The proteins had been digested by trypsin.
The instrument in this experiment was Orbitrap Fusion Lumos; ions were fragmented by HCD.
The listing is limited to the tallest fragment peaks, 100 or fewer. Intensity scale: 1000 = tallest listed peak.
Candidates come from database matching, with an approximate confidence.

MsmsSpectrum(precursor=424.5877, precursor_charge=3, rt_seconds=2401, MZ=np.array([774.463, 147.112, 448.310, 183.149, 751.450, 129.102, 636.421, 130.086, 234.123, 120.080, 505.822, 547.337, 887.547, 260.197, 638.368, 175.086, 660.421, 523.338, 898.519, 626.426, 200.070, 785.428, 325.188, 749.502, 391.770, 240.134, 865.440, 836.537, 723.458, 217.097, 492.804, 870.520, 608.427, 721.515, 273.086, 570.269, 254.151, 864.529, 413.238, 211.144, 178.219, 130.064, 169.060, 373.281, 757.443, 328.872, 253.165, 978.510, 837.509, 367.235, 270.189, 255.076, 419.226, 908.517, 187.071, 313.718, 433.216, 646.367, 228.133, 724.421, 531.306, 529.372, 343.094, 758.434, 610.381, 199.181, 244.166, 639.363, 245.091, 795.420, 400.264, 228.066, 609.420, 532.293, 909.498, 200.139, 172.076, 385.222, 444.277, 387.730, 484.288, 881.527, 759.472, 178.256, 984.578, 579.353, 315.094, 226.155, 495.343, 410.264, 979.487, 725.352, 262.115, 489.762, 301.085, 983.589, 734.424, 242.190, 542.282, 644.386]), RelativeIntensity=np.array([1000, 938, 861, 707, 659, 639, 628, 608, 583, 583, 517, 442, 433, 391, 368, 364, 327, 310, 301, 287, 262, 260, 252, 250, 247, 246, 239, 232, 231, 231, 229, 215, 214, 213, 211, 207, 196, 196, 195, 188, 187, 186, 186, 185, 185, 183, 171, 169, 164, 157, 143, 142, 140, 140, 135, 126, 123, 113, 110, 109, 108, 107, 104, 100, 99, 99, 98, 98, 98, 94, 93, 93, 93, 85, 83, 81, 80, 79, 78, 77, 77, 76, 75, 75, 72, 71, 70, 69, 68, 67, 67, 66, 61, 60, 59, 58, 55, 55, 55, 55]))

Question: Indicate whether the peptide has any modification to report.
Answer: No modifications to list.

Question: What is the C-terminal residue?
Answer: K, that is, lysine.

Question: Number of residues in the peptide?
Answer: Number of residues: 11.

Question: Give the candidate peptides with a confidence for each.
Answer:
#1 NFDLRPGVLIK, 99%

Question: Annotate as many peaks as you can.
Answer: 147.112 is y1 +K | 260.197 is y2 +I | 373.281 is y3 +L | 529.372 is y5 +GV | 626.426 is y6 +P | 313.718 is y6++ | 391.770 is y7++ +R | 448.310 is y8++ +L | 505.822 is y9++ +D | 579.353 is y10++ +F | 262.115 is b2 +NF | 129.102 is y1-H2O | 130.086 is y1-NH3 | 245.091 is b2-NH3 | 234.123 is a2 | 254.151 is int. PGV | 367.235 is int. PGVL | 385.222 is int. DLR | 120.080 is Imm-F
Probably mixed in: EGVPLNLFRPK (3+), giving 187.071 is b2 | 244.166 is y2 | 400.264 is y3 | 547.337 is y4 | 660.421 is y5 | 774.463 is y6 | 887.547 is y7